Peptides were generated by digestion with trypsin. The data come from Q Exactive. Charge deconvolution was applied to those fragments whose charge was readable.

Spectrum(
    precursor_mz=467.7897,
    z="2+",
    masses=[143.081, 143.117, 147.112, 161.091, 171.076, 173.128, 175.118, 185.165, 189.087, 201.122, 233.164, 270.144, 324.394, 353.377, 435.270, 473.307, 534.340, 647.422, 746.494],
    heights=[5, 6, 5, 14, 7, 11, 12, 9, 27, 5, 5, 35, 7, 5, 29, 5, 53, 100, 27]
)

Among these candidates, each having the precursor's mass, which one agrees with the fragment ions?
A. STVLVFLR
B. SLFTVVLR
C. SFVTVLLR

A: STVLVFLR. Tally of matched b and y ions: 6 for A, 2 for B and 1 for C.

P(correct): 99%
Peak identities: 175.118 y1; 435.270 y3; 534.340 y4; 647.422 y5; 746.494 y6; 189.087 b2; 171.076 b2-H2O; 270.144 b3-H2O; 161.091 a2; 173.128 internal TV-CO; 201.122 internal TV